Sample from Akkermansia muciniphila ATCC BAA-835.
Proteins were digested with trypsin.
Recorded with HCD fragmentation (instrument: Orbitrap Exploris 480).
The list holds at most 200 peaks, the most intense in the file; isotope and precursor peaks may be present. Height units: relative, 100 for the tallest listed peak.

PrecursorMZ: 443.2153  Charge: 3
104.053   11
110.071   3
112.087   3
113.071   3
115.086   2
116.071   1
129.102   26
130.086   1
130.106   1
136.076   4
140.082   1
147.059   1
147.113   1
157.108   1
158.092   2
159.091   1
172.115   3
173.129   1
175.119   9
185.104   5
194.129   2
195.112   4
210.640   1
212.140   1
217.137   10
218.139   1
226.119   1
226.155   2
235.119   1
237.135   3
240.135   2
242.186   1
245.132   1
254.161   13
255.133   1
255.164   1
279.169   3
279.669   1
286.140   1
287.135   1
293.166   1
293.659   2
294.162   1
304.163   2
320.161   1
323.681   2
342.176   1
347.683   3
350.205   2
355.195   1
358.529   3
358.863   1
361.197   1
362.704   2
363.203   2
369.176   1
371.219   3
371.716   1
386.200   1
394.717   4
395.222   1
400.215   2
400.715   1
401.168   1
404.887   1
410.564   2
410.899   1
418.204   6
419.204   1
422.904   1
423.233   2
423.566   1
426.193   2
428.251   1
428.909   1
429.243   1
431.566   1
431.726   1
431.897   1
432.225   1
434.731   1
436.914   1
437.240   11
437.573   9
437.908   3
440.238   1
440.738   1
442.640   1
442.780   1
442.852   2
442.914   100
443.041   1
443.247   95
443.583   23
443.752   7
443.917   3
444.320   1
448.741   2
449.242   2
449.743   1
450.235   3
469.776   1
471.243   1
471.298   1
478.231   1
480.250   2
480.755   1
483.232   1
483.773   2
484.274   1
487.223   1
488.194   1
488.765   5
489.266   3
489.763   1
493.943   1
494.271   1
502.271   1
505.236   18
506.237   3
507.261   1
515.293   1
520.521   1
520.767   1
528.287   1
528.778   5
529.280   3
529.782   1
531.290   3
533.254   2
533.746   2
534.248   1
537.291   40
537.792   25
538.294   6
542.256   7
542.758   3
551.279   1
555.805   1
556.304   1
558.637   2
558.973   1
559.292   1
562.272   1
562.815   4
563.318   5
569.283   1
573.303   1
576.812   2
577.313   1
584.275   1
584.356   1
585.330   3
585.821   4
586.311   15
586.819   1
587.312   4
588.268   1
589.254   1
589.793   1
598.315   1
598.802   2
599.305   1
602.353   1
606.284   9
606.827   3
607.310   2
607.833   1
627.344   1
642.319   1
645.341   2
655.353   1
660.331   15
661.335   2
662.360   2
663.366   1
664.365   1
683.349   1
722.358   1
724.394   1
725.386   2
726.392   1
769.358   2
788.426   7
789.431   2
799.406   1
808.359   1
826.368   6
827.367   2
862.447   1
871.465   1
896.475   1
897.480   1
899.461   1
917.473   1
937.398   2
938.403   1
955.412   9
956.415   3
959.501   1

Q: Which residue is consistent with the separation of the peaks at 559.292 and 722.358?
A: The gap equals 163.066 and corresponds to tyrosine (Y), which has a residue mass of 163.063.

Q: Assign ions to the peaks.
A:
175.119	y1 +R
304.163	y2 +E
418.204	y3 +N
505.236	y4 +S
606.284	y5 +T
826.368	y7 +GY
955.412	y8 +E
542.256	y9^2+ +K
598.802	y10^2+ +I
245.132	b2 +MI
502.271	b4 +KE
559.292	b5 +G
722.358	b6 +Y
157.108	y1-18
158.092	y1-17
287.135	y2-17
487.223	y4-18
588.268	y5-18
589.254	y5-17
808.359	y7-18
937.398	y8-18
533.254	y9-18^2+
533.746	y9-17^2+
589.793	y10-18^2+
217.137	a2
428.251	int(IKEG)
478.231	int(KEGY)
104.053	immonium M
112.087	immonium R-17
136.076	immonium Y
218.139	a2 isotope
419.204	y3 isotope
506.237	y4 isotope
534.248	y9-17^2+ isotope
542.758	y9^2+ isotope
599.305	y10^2+ isotope
827.367	y7 isotope
938.403	y8-18 isotope
956.415	y8 isotope

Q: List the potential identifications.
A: MIKEGYTSNER (near certain)

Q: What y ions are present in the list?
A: y1, y2, y3, y4, y5, y7, y8, y9 and y10.

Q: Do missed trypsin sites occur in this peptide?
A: Yes, 1; the enzyme did not cut after K3.

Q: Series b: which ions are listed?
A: b2, b4, b5 and b6.

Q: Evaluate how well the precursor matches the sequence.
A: Calc. m/z 443.2152, error +0.2 ppm.